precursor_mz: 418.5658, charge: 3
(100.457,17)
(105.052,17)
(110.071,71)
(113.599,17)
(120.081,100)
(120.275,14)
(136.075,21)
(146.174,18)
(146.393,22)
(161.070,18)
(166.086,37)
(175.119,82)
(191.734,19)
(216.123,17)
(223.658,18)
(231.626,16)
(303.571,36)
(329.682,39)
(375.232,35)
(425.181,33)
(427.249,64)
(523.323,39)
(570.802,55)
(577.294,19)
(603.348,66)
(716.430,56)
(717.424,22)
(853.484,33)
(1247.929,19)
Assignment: IDTAHLLDSIR [99%]
Modifications: none; Chemical formula: C54H92N16O18; Precursor mass error: -1.6 ppm; Bond coverage: 6 of 10; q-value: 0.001; From protein: 2-(3-amino-3-carboxypropyl)histidine synthase subunit 1 (DPH1, Q3SYT1); Neutral mass: 1252.676 Da
Peak identities:
imm. H 110.071
y1 175.119
y3 375.232
int. DTAH 425.181
y7++ 427.249
y10++ 570.802
y5 603.348
y6 716.430
y7 853.484

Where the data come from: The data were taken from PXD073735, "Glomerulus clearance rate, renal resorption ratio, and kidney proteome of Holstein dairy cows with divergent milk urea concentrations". The material is from Bos taurus. Digestion: trypsin. Instrument of acquisition: Q Exactive HF.